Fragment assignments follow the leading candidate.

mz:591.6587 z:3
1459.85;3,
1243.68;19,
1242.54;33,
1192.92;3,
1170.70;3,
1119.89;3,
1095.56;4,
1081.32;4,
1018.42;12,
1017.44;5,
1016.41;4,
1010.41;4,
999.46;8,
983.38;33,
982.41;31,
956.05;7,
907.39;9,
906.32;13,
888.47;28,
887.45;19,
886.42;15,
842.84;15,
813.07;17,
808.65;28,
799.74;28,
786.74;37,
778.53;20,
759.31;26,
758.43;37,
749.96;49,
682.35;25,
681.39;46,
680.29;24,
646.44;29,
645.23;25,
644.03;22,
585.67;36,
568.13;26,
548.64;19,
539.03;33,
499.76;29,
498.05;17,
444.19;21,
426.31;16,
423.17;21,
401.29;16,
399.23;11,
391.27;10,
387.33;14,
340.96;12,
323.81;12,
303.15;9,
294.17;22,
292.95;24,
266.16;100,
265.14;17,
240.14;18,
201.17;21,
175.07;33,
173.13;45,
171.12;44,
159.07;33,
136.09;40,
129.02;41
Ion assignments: [(175.07, "y1 +R"), (266.16, "y4++ +SIR"), (646.44, "y5 +D"), (323.81, "y5++"), (887.45, "y7 +LQ"), (1016.41, "y8 +E"), (758.43, "y12++"), (539.03, "y13+++ +V"), (568.13, "y14+++ +S"), (159.07, "b2 +AS"), (387.33, "b4 +VE"), (886.42, "b8"), (999.46, "b9 +L"), (1242.54, "b11 +QD"), (426.31, "y3-H2O"), (240.14, "b3-H2O"), (444.19, "y3 or y7++"), (799.74, "b14++ or y13-NH3++"), (585.67, "precursor-H2O+++"), (1243.68, "b11 iso1")]
Possible identities:
  ASVELTRELQDSIRR	near certain
Molecular formula: C73H129N25O26 | Calculated mass: 1771.9541 Da | Matched intensity: 37% | Backbone bonds with an ion: 10 of 14 | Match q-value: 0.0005 | From protein: Capping protein, Arp2/3 and myosin-I linker protein 3 (Carmil3, Q3UFQ8) | Position in protein: 4-18 | Organism: Mus musculus | Observed mass: 1771.954 Da | Order not fixed by the main ion series: L5-R7, S12-R14

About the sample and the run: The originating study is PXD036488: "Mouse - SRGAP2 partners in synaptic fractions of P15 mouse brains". This sample is of Mus musculus origin. The sample: strain: Swiss; material: brain synaptic membrane fraction; time: postnatal day 15; extract: co-immunoprecipitation, on-bead tryptic digest. Proteolytic enzyme: trypsin. Tandem mass spectra were obtained on Orbitrap Fusion by means of HCD fragmentation. Fragments were measured at unit resolution, so match them within 0.5 m/z.